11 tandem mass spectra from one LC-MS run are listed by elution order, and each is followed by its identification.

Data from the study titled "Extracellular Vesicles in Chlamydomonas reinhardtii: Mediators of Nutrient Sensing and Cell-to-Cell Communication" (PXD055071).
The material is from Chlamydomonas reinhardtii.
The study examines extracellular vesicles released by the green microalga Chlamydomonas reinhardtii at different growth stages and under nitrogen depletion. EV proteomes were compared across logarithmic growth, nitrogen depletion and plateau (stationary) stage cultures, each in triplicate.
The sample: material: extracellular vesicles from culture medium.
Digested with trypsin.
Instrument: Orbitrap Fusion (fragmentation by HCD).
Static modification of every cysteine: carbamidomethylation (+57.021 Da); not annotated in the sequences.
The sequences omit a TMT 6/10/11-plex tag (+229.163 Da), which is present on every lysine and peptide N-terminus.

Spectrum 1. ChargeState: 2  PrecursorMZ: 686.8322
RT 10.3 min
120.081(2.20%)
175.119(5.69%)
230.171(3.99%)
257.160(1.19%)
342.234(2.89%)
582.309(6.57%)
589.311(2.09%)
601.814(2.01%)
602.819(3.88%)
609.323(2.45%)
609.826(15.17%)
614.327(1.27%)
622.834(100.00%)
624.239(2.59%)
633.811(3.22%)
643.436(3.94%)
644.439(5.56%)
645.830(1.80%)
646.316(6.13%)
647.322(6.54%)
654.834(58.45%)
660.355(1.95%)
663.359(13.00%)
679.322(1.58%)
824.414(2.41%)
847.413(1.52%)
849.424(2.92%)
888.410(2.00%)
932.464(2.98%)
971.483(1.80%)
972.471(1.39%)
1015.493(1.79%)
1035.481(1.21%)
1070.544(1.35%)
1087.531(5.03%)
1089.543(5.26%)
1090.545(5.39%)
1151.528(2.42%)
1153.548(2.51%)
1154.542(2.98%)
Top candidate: M(ox)M(ox)ADQNFVR - fairly high, 90%
Mass error: +1.5 ppm
Bond coverage: 3 of 8
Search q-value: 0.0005
Annotated peaks: parent-CH4SO^2+ (654.834), y5 (663.359), y1 (175.119), cleaved tag (230.171), y8-CH4SO (932.464), y7 (849.424), imm F (120.081), b6-CH4SO (888.410), b7-CH4SO (1035.481), y2-NH3 (257.160)

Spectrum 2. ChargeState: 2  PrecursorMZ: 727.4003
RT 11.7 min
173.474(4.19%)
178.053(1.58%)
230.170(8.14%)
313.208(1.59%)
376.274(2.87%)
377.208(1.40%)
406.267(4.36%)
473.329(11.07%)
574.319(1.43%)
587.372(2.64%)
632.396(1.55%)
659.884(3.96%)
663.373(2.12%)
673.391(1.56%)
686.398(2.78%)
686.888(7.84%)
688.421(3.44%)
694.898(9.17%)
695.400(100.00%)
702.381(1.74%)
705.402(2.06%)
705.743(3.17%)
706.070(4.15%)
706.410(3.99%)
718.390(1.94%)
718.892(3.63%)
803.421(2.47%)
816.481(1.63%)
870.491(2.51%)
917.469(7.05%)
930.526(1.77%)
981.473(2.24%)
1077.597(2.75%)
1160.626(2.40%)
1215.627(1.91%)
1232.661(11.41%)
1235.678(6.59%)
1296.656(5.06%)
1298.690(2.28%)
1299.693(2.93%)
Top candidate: M(ox)FNQTNPK - fairly high, 90%
Mass error: +4.1 ppm
Bond coverage: 7 of 7
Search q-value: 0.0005
Annotated peaks: parent-CH4SO^2+ (695.400), y2 (473.329), cleaved tag (230.170), b6-CH4SO (917.469), parent-NH3^2+ (718.892), y4 (688.421), y1 (376.274), y7 (1077.597), y3 (587.372), b6 (981.473), parent-H2O^2+ (718.390), y6 (930.526), b4-CH4SO (702.381), y5 (816.481), b3-CH4SO (574.319), b1 (377.208)

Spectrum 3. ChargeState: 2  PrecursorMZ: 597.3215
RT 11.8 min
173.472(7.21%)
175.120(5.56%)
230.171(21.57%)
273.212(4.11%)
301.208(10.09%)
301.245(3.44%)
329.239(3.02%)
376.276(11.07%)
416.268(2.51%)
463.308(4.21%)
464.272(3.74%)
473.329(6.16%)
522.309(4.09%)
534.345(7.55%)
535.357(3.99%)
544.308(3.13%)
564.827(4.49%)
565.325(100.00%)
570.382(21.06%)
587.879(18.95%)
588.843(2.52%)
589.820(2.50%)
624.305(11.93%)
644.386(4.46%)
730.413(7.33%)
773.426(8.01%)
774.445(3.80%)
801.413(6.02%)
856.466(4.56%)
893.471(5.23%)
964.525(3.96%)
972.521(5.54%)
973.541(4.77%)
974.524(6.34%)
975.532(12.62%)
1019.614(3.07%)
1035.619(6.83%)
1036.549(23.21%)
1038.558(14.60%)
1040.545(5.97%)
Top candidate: VSVEEM(ox)VR - fairly high, 90%
Mass error: -3.4 ppm
Bond coverage: 5 of 7
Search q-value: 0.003
Annotated peaks: parent-CH4SO^2+ (565.325), cleaved tag (230.171), b5 (773.426), y7-CH4SO (801.413), y1 (175.120), b6-CH4SO (856.466), b4 (644.386), a1 (301.245), b1 (329.239), b2 (416.268)

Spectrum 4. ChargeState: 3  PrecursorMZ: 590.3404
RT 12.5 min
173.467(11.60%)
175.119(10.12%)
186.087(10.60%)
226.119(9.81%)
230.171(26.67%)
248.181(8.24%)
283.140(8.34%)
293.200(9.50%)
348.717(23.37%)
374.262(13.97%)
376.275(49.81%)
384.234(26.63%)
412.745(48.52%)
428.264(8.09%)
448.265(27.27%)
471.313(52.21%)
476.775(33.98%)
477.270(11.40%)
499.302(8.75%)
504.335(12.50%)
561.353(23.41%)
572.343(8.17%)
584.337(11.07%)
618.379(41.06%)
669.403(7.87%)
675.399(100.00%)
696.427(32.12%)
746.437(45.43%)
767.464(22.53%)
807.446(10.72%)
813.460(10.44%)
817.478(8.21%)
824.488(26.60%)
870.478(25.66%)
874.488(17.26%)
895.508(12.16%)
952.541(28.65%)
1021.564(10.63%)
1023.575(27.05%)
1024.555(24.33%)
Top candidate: LQPQAGAGAAGGGQK - high, 99%
Mass error: -0.2 ppm
Bond coverage: 12 of 14
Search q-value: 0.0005
Annotated peaks: y5 (675.399), b2 (471.313), y1 (376.275), y6 (746.437), y4 (618.379), b4 (696.427), b8 (952.541), b9 (1023.575), cleaved tag (230.171), b6 (824.488), y3 (561.353), b5 (767.464), y8 (874.488), y2 (504.335), b7 (895.508), parent-H2O^3+ (584.337), b6-NH3 (807.446), GQ internal (186.087), QP internal (226.119), y7 (817.478)

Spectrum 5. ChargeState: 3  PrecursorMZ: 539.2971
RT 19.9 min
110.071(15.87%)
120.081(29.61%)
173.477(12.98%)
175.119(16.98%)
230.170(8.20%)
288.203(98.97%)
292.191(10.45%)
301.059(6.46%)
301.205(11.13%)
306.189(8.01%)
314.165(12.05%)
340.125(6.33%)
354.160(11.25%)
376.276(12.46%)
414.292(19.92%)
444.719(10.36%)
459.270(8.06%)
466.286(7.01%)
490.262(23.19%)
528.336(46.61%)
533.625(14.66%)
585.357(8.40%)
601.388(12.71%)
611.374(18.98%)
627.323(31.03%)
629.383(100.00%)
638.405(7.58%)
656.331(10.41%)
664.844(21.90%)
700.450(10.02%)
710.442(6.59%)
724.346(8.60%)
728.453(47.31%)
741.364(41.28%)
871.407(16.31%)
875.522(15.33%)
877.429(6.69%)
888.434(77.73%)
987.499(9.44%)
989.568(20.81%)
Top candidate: AINTVFNHSDLR - high, 99%
Mass error: +0.9 ppm
Bond coverage: 10 of 11
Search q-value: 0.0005
Annotated peaks: b4 (629.383), y2 (288.203), y7 (888.434), b5 (728.453), b3 (528.336), y6 (741.364), y5 (627.323), imm F (120.081), y4 (490.262), b10^2+ (664.844), b7 (989.568), b2 (414.292), b4-H2O (611.374), y1 (175.119), y7-NH3 (871.407), imm H (110.071), b6 (875.522), parent-NH3^3+ (533.625), a4 (601.388), y5^2+ (314.165), b1 (301.205), b10-NH3^2+ (656.331), y7^2+ (444.719), y8 (987.499), y6-NH3 (724.346), cleaved tag (230.170), b5-H2O (710.442), HSD internal (340.125)

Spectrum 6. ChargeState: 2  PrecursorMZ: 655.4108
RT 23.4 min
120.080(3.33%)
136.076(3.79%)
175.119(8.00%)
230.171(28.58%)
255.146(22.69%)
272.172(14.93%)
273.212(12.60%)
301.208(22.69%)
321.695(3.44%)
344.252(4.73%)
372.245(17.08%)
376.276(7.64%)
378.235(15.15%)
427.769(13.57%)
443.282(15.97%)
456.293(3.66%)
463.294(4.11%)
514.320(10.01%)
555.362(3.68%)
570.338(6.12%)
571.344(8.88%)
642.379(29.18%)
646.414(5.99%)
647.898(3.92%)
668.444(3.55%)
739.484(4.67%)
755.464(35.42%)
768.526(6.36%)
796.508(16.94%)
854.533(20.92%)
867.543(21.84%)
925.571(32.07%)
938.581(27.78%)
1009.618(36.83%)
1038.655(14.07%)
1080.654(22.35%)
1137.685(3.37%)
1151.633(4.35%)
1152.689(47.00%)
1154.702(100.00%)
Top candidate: AAAAGALVALPR - high, 99%
Mass error: -0.8 ppm
Bond coverage: 11 of 11
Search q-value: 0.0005
Annotated peaks: y11 (1009.618), b7 (755.464), b9 (925.571), b6 (642.379), cleaved tag (230.171), y10 (938.581), y2-NH3 (255.146), b1 (301.208), y9 (867.543), b8 (854.533), b2 (372.245), y8 (796.508), b3 (443.282), y2 (272.172), b10 (1038.655), a1 (273.212), b4 (514.320), b5 (571.344), y1 (175.119), parent-H2O^2+ (646.414), a2 (344.252), y7 (739.484), y5 (555.362), y4 (456.293), y6 (668.444)

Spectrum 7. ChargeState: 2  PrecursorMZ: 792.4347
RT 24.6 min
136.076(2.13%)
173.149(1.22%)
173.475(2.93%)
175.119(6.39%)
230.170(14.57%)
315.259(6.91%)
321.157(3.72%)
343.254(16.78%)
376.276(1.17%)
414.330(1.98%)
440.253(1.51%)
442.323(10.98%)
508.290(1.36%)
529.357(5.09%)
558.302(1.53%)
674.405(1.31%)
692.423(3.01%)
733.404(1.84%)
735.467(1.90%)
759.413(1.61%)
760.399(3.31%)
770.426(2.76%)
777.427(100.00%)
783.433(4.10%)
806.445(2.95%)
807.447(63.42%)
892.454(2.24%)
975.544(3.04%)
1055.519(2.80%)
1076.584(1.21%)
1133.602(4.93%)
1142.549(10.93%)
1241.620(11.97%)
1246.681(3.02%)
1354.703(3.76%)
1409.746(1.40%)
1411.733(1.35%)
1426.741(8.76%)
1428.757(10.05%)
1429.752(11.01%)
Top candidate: LVSYDPATGIYR - high, 99%
Mass error: -0.6 ppm
Bond coverage: 10 of 11
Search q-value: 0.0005
Annotated peaks: y7 (777.427), b5 (807.447), b1 (343.254), cleaved tag (230.170), y11 (1241.620), b2 (442.323), y10 (1142.549), a1 (315.259), y1 (175.119), b3 (529.357), b9 (1133.602), parent-H2O^2+ (783.433), y2-NH3 (321.157), y7-NH3 (760.399), b7 (975.544), b10 (1246.681), b4 (692.423), y9 (1055.519), y8 (892.454), imm Y (136.076), a2 (414.330), y7-H2O (759.413), PATGI internal (440.253), b11 (1409.746), y4 (508.290), b4-H2O (674.405), b8 (1076.584)

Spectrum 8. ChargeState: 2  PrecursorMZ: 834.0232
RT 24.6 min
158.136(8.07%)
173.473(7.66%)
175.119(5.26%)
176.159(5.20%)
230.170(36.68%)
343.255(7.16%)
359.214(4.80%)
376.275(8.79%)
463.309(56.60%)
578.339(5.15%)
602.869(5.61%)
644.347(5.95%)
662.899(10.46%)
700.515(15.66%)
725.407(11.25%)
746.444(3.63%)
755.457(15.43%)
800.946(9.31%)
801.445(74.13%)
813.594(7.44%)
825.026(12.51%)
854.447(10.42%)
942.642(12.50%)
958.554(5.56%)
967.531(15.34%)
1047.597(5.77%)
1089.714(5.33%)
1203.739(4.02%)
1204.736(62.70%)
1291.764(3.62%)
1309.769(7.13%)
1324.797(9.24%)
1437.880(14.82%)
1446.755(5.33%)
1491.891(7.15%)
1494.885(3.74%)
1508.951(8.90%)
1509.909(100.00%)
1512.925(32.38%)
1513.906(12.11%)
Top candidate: LKLEFDSK - high, 99%
Mass error: +2.7 ppm
Bond coverage: 7 of 7
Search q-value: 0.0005
Annotated peaks: b6 (1204.736), y2 (463.309), cleaved tag (230.170), b2 (700.515), y6 (967.531), parent-H2O^2+ (825.026), b4 (942.642), y4 (725.407), y7^2+ (662.899), y5 (854.447), y7 (1324.797), y1 (376.275), b3 (813.594), b1 (343.255), b6^2+ (602.869), b5 (1089.714), y3 (578.339), b7 (1291.764)

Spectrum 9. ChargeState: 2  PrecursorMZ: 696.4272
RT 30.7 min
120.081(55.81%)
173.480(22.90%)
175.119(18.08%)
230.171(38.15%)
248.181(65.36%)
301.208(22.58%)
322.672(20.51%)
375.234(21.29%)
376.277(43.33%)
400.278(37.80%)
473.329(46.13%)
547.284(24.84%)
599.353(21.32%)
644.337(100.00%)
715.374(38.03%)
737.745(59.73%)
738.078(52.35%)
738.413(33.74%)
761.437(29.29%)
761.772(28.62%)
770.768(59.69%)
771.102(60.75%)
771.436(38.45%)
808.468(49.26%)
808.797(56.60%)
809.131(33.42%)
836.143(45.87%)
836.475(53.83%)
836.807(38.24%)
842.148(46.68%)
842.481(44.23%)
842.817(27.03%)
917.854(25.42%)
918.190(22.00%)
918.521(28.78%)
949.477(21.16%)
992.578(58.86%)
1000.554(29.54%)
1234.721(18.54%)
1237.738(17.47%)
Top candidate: AVPSWFVK - fairly high, 90%
Mass error: +1.4 ppm
Bond coverage: 3 of 7
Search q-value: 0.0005
Annotated peaks: y6 (992.578), imm F (120.081), y1 (376.277), cleaved tag (230.171), b2 (400.278), b1 (301.208)

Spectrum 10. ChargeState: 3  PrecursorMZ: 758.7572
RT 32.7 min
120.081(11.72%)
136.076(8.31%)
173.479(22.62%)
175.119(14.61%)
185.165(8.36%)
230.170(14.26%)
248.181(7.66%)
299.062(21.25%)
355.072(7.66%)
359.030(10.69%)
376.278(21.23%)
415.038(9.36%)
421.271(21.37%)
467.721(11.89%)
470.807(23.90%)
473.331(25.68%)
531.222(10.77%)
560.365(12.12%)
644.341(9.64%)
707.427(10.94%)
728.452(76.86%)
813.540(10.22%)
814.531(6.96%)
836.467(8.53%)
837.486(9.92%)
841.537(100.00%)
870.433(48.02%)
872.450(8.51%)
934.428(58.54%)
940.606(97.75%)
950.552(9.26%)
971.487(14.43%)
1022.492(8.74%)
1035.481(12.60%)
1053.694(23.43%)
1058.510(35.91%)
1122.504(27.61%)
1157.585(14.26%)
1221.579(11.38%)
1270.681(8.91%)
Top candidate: ILGGTGIVIVSTPEGLM(ox)TDR - fairly high, 90%
Mass error: -0.3 ppm
Bond coverage: 8 of 19
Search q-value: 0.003
Annotated peaks: b7 (841.537), b8 (940.606), b6 (728.452), y8 (934.428), y8-CH4SO (870.433), y10-CH4SO (1058.510), y10 (1122.504), b9 (1053.694), y1 (175.119), y9-CH4SO (971.487), cleaved tag (230.170), y11-CH4SO (1157.585), y9 (1035.481), y8^2+ (467.721), y11 (1221.579), a7 (813.540), y6-CH4SO (644.341), y17-H2O^2+ (872.450)

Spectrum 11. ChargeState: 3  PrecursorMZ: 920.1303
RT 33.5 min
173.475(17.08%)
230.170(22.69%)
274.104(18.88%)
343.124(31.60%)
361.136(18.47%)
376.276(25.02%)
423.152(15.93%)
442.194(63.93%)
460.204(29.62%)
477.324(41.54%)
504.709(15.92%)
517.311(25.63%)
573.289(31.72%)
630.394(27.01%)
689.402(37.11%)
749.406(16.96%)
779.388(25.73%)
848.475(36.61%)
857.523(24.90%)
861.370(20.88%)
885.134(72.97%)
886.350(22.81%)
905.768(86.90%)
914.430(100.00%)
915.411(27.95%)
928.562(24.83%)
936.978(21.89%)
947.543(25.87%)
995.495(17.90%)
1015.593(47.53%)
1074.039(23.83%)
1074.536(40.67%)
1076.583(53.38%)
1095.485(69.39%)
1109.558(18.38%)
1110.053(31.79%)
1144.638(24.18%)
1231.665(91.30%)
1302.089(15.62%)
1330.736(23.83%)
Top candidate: YQDLVVEPFLMVPHGEGGDAEAR - fairly high, 90%
Mass error: +2.0 ppm
Bond coverage: 6 of 22
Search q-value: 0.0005
Annotated peaks: y11 (1095.485), b7 (1076.583), b5 (848.475), b6 (947.543), cleaved tag (230.170), y9 (861.370), b4 (749.406)